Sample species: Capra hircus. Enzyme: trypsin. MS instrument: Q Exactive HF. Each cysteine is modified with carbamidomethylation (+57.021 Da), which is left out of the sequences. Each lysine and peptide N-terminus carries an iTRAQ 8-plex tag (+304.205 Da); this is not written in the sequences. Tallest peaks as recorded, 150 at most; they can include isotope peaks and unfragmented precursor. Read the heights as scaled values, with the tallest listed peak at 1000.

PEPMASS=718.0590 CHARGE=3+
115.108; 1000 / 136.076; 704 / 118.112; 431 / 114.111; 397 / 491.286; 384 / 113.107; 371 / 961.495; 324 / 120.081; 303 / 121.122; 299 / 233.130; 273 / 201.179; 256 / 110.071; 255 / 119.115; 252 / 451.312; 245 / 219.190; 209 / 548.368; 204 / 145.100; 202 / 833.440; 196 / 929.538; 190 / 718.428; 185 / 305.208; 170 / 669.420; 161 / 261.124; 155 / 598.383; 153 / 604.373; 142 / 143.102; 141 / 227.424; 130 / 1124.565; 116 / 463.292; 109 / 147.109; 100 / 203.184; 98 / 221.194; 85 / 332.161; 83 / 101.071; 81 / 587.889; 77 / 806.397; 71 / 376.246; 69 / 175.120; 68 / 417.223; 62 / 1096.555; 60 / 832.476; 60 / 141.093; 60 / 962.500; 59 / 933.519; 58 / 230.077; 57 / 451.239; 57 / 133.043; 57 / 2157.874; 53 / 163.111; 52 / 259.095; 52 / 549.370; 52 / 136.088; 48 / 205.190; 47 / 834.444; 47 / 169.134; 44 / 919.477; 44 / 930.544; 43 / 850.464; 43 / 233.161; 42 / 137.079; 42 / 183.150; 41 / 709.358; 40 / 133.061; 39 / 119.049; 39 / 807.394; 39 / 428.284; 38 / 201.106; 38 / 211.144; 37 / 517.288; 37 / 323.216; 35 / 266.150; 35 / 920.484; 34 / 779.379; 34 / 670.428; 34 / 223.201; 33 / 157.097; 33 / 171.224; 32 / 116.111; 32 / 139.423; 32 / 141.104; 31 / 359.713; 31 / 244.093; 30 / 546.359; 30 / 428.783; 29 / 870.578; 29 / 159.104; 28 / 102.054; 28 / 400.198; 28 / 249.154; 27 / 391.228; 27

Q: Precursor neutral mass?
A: The value is 2151.155 Da, the product of (m/z − 1.00728) and 3.

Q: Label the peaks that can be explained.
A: y1 +K 451.312; y2 +F 598.383; y3 +A 669.420; y4 +Y 832.476; y5 +P 929.538; b1 +W 491.286; b2 +I 604.373; b4 +ND 833.440; b5 +Q 961.495; b6 +Y 1124.565; y9-NH3(2+) 709.358; a1 463.292; internal-PYA 332.161; imm(Q) 101.071; imm(Y) 136.076; cleaved tag 305.208; reporter ion 113.107; reporter ion 114.111; reporter ion 115.108; reporter ion 116.111; reporter ion 118.112; reporter ion 119.115; reporter ion 121.122; imm(Y)+i 137.079; y3+i 670.428; b4+i 834.444; y5+i 930.544; b5+i 962.500

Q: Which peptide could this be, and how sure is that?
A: WINDQYVPYAFK (prob. 0.99)

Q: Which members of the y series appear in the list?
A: y1, y2, y3, y4 and y5.

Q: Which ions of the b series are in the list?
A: b1, b2, b4, b5 and b6.

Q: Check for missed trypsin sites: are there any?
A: No.